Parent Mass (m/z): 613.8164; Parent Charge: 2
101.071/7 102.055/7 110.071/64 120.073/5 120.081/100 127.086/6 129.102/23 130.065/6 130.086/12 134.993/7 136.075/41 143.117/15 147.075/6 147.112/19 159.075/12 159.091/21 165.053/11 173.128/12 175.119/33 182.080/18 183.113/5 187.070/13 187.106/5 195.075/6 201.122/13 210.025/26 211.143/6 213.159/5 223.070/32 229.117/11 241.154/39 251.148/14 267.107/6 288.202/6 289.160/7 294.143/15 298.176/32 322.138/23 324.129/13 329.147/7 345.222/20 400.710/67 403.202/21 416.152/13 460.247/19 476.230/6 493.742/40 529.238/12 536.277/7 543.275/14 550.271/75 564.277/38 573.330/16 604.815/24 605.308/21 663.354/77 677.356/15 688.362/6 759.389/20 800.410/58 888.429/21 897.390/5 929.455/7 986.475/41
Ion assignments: Imm-E 102.055; Imm-H 110.071; Imm-F 120.081; int. GE-CO 159.075; y1 175.119; int. GE 187.070; a2 213.159; b2 241.154; int. HL 251.148; int. EH 267.107; y2 289.160; b3 298.176; int. GEH 324.129; y6 2+ 400.710; y3 403.202; y8 2+ 493.742; a5 536.277; y9 2+ 543.275; y4 550.271; b5 564.277; prec-H2O 2+ 604.815; prec-NH3 2+ 605.308; y5 663.354; b6 677.356; y6 800.410; y7 929.455; y8 986.475
Proposed sequence: [+27.9949]-LVGEHLFNNR
How sure: 85%
Modified residues: formylation on the N-terminus; Error: -1.7 ppm; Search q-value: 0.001; From protein: Delta-1-pyrroline-5-carboxylate dehydrogenase, mitochondrial (DDB_G0283293, Q54RA2); Residues: 258-267; Species: Dictyostelium discoideum; Neutral mass: 1225.618 Da

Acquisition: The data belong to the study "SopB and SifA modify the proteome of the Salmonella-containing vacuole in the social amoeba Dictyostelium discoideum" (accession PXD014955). The study covers Dictyostelium discoideum and Salmonella enterica subsp. enterica serovar Typhimurium str. 14028S. The sample: fraction: gel slice 5. Proteins were proteolysed with trypsin. Data were collected with HCD fragmentation on Q Exactive.